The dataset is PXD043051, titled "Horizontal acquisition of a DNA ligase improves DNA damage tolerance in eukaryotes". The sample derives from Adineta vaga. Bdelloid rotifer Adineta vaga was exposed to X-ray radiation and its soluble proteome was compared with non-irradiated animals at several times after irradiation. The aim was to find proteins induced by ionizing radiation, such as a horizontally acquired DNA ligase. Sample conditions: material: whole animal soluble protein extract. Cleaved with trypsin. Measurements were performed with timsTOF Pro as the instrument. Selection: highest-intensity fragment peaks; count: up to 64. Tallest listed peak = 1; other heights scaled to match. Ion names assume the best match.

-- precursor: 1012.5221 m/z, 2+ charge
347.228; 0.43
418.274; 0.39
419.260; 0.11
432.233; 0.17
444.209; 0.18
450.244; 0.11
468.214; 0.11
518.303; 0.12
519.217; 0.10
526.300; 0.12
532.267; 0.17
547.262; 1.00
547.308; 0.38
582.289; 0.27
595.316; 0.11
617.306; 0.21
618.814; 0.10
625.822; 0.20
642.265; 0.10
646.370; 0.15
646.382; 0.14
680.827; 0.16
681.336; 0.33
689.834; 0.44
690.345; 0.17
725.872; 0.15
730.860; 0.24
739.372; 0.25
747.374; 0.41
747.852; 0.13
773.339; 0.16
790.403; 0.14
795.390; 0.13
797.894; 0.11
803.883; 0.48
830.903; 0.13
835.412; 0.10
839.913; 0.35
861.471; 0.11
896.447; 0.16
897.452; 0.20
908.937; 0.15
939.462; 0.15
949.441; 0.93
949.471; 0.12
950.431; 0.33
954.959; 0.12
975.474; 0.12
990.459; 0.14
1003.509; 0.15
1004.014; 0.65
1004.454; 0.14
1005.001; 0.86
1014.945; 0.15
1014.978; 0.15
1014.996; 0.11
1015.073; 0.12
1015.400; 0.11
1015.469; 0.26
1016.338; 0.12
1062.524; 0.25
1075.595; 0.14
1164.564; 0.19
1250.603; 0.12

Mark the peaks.
347.23 is y3 +LSK; 418.27 is y4 +A; 547.31 is y5 +E; 646.38 is y6 +V; 861.47 is y8 +SQ; 1075.60 is y10 +LT; 432.23 is b3 +RFQ; 547.26 is b4 +D; 747.37 is b6 +TV; 949.44 is b8 +SD; 1062.52 is b9 +L; 582.29 is b10^2 +T; 1250.60 is b11 +S; 689.83 is b12^2 +Q; 739.37 is b13^2 +V; 803.88 is b14^2 +E; 939.46 is b17^2 +ALS; 680.83 is b12-H2O^2; 730.86 is b13-NH3^2; 795.39 is b14-NH3^2; 830.90 is b15-NH3^2; 1003.51 is precursor-H2O^2; 1004.01 is precursor-NH3^2; 444.21 is int QDTV

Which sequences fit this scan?
RFQDTVSDLTSQVEALSK
Confidence: 99%

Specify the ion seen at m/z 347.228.
For m/z 347.228, the assignment is y3: the last 3 residues (LSK), charge 1+.